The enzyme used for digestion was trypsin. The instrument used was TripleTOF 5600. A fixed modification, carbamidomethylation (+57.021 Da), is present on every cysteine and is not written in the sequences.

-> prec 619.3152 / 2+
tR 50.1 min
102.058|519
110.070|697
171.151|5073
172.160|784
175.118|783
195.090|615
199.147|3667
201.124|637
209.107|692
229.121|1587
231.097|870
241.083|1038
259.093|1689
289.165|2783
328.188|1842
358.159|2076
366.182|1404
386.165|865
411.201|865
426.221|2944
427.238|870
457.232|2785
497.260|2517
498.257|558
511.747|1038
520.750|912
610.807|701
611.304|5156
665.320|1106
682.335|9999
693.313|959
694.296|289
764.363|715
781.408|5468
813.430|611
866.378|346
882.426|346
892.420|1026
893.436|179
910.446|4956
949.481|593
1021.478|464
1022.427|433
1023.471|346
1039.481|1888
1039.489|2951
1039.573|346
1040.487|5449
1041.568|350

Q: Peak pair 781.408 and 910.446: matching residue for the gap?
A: For a gap of 129.038, the match is glutamate (E), with residue mass 129.043.

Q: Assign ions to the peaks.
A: 175.118 is y1 +R | 289.165 is y3 +GG | 426.221 is y4 +H | 497.260 is y5 +A | 611.304 is y6 +N | 682.335 is y7 +A | 781.408 is y8 +V | 910.446 is y9 +E | 1039.489 is y10 +E | 199.147 is b2 +VV | 328.188 is b3 +E | 457.232 is b4 +E | 949.481 is b9 | 665.320 is y7-NH3 | 893.436 is y9-NH3 | 1021.478 is y10-H2O | 171.151 is a2 | 610.807 is prec-NH3++ | 195.090 is int(HG) | 201.124 is int(VE-CO) | 229.121 is int(VE) | 231.097 is int(EE-CO) | 241.083 is int(EE-H2O) | 259.093 is int(EE) | 110.070 is imm(H)

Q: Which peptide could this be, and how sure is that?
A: VVEEVANAHGGR, probability 99%

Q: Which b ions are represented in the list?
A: b2, b3, b4 and b9.

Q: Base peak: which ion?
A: The peak at m/z 682.335 is y7: the last 7 residues (ANAHGGR), charge 1+.

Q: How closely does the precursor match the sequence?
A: Referenced to the computed m/z of 619.3178, the error is -4.2 ppm.

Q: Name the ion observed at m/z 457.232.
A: The peak at m/z 457.232 comes from b4, that is, the first 4 residues (VVEE), charge 1+.